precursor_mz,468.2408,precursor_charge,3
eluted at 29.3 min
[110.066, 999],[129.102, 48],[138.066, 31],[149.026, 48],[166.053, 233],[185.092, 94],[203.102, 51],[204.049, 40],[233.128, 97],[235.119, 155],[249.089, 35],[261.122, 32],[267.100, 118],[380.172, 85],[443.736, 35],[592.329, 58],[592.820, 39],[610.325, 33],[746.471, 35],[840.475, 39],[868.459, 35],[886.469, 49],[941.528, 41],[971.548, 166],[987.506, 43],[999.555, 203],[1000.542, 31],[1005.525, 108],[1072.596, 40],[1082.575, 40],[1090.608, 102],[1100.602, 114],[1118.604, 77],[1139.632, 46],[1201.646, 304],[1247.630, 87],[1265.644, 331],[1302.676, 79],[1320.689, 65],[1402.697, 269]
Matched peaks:
mz,ion
166.053,y1 +M[Oxidation]
267.100,y2 +T
1005.525,y8
1265.644,y10 +PY
235.119,b2 +HP
203.102,y2-CH4SO
249.089,y2-H2O
941.528,y8-CH4SO
1201.646,y10-CH4SO
1247.630,y10-H2O
380.172,b3-H2O
1118.604,b9-H2O
610.325,b10-H2O^2
1402.697,parent
Potential peptides:
#1 HPYGHRKFITM[Oxidation]: 0.99
Modifications: oxidation on M11 | Theoretical neutral mass: 1401.6976 Da | Precursor error: +2.1 ppm | Explained intensity: 43% | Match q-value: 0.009 | Protein's organism: Homo sapiens | Stretches of unproven order: G4-I9

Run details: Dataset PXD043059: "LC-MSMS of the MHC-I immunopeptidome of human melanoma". Organism: Homo sapiens. Sample details: extract: MHC class I immunoprecipitated peptides. There was no protease digestion in this experiment. Measured on orbitrap.